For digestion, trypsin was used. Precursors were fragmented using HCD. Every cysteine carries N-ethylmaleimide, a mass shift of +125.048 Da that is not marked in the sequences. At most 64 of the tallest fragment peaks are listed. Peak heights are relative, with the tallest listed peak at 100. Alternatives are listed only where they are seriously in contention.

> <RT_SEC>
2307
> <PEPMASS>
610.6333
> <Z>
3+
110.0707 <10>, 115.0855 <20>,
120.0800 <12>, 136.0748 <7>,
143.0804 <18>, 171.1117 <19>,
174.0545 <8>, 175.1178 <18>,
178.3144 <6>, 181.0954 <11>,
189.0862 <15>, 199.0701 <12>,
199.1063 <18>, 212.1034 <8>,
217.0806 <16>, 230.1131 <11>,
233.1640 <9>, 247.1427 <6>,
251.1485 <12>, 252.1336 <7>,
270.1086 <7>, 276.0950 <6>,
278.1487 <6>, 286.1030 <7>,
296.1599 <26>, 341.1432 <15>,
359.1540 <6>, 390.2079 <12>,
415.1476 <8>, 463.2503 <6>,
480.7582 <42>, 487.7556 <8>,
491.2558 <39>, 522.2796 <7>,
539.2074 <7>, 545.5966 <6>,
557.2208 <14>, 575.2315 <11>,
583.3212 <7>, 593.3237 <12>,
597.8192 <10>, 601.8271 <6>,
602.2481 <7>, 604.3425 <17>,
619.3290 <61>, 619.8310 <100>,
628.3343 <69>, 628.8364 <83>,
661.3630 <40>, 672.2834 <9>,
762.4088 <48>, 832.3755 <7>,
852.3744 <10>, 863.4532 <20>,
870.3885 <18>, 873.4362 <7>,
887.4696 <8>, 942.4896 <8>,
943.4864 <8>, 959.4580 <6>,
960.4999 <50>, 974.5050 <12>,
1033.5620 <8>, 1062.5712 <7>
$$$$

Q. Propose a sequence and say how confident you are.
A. AASESEPPTPTTGLTSQR
Est. probability: 0.99
Next best: none in contention

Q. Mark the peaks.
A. 175.1178: y1, 390.2079: y3, 491.2558: y4, 604.3425: y5, 661.3630: y6, 762.4088: y7, 863.4532: y8, 960.4999: y9, 480.7582: y9^2, 628.3343: y12^2, 143.0804: b2, 230.1131: b3, 359.1540: b4, 575.2315: b6, 672.2834: b7, 870.3885: b9, 942.4896: y9-H2O, 943.4864: y9-NH3, 522.2796: y10-H2O^2, 619.3290: y12-H2O^2, 619.8310: y12-NH3^2, 212.1034: b3-H2O, 341.1432: b4-H2O, 557.2208: b6-H2O, 852.3744: b9-H2O, 115.0855: a2, 171.1117: internal GL, 181.0954: internal PT-H2O, 189.0862: internal TS, 199.0701: internal SE-H2O, 199.1063: internal PT, 217.0806: internal SE, 278.1487: internal PPT-H2O, 296.1599: internal PPT, 628.8364: y12^2 isotope

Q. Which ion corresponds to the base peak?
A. Peak at m/z 619.8310, assigned y12-NH3^2: the last 12 residues (PPTPTTGLTSQR), charge 2+ after loss of ammonia.

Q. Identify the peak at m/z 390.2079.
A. The signal at m/z 390.2079 is annotated y3: the last 3 residues (SQR), charge 1+.

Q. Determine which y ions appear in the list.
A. y1, y3, y4, y5, y6, y7, y8, y9 and y12.

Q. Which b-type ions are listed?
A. b2, b3, b4, b6, b7 and b9.